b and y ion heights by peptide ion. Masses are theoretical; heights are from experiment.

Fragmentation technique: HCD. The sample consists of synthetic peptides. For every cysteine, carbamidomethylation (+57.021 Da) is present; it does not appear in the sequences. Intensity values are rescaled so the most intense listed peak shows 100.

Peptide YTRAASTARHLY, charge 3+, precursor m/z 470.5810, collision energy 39
182.081  20 [y1]
246.632  1 [b4^2]
265.118  3 [b2]
282.150  1 [b5^2]
295.165  5 [y2]
325.666  1 [b6^2]
330.185  1 [y5^2]
376.190  1 [b7^2]
380.709  1 [y6^2]
421.219  9 [b3]
424.225  1 [y7^2]
432.224  4 [y3]
459.743  2 [y8^2]
489.759  100 [b9^2]
492.257  5 [b4]
558.289  26 [b10^2]
563.294  7 [b5]
573.312  2 [y10^2]
588.325  4 [y4]
614.831  3 [b11^2]
623.836  19 [y11^2]
650.326  5 [b6]
659.362  7 [y5]
751.373  4 [b7]
760.410  4 [y6]
822.410  7 [b8]
847.442  3 [y7]
918.479  2 [y8]
978.512  6 [b9]
989.516  2 [y9]

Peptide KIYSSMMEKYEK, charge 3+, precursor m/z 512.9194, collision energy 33
147.113  53 [y1]
242.186  12 [b2]
276.155  17 [y2]
284.160  6 [y4^2]
348.682  3 [y5^2]
405.250  4 [b3]
414.202  19 [y6^2]
421.201  20 [b7^2]
439.219  53 [y3]
479.722  13 [y7^2]
492.282  5 [b4]
523.238  25 [y8^2]
566.754  42 [y9^2]
579.314  33 [b5]
631.301  5 [b10^2]
648.286  100 [y10^2]
695.823  8 [b11^2]
696.356  65 [y5]
704.828  36 [y11^2]
710.354  29 [b6]
827.397  72 [y6]
841.395  8 [b7]
958.437  21 [y7]
970.437  8 [b8]
1045.469  32 [y8]
1098.532  1 [b9]
1132.501  50 [y9]
1295.565  8 [y10]

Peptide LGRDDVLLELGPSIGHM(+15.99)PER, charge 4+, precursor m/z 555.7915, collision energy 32
171.113  8 [b2]
175.119  19 [y1]
279.138  2 [b5^2]
347.171  4 [y9^3]
366.178  3 [y10^3]
385.214  4 [b7^2]
401.214  22 [y3]
428.211  9 [y7^2]
441.756  3 [b8^2]
471.727  4 [y8^2]
506.277  3 [b9^2]
520.253  40 [y9^2]
548.250  12 [y4]
548.764  83 [y10^2]
557.268  46 [b5]
591.330  5 [b11^2]
605.306  37 [y11^2]
656.336  70 [b6]
669.827  18 [y12^2]
685.309  12 [y5]
726.369  14 [y13^2]
742.330  30 [y6]
769.420  100 [b7]
855.414  7 [y7]
882.504  23 [b8]
942.446  4 [y8]
1011.547  28 [b9]
1181.652  4 [b11]

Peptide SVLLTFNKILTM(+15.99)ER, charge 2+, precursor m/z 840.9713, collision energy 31
175.119  15 [y1]
187.108  62 [b2]
300.192  100 [b3]
304.162  4 [y2]
413.276  16 [b4]
451.197  6 [y3]
510.779  5 [y8^2]
514.324  11 [b5]
552.245  20 [y4]
584.313  8 [y9^2]
634.837  21 [y10^2]
661.392  2 [b6]
665.329  32 [y5]
691.379  23 [y11^2]
747.921  33 [y12^2]
775.435  2 [b7]
778.413  34 [y6]
797.455  3 [y13^2]
903.530  2 [b8]
906.508  16 [y7]
1016.614  10 [b9]
1020.551  28 [y8]
1129.698  4 [b10]
1167.619  32 [y9]
1230.746  1 [b11]
1268.667  42 [y10]
1381.751  12 [y11]
1494.835  4 [y12]